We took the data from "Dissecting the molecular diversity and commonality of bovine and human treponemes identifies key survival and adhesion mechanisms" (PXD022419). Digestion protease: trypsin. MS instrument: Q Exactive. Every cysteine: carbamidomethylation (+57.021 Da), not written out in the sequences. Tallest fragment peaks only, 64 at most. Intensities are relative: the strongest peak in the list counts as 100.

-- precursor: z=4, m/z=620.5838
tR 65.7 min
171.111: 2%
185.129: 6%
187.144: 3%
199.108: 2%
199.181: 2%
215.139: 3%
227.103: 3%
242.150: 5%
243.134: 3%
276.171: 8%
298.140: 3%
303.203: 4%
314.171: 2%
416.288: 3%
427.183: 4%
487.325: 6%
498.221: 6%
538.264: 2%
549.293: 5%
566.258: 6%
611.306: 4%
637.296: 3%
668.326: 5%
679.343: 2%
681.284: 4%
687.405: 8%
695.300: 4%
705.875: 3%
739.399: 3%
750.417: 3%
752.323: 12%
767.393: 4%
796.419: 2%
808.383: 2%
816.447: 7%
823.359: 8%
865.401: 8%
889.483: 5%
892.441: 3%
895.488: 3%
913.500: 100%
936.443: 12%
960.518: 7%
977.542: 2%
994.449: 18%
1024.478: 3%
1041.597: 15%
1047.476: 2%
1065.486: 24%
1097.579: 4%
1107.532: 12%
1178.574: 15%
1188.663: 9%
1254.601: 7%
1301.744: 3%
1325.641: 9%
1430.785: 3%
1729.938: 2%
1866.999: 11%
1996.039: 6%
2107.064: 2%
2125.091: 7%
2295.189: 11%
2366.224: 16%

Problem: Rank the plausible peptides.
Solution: IAGLEEHDALEIFKPEAEALGVK (0.99)

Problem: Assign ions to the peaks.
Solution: y9 913.500, y22 2366.224, y10 1041.597, b11 1178.574, b9 936.443, y21 2295.189, y17 1866.999, y11 1188.663, int FK 276.171, y7 687.405, b8 865.401, y19 2125.091, y8 816.447, b2 185.129, int PEAEA 498.221, y18 1996.039, y5 487.325, b3 242.150, y3 303.203, int PEAEAL 611.306, int PEAE 427.183, y4 416.288, int PE 227.103, int PEA 298.140, y9-H2O 895.488, y12 1301.744, int LE 243.134, y13 1430.785, int LE-CO 215.139, y19-H2O 2107.064, y16 1729.938, int GL 171.111, int PE-CO 199.108, int ALE 314.171

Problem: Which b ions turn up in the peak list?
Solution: b2, b3, b8, b9 and b11.

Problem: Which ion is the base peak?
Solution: m/z 913.500, ion y9, the last 9 residues (PEAEALGVK), charge 1+.

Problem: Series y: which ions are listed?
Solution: y3, y4, y5, y7, y8, y9, y10, y11, y12, y13, y16, y17, y18, y19, y21 and y22.

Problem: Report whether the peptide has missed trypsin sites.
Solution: Zero missed sites.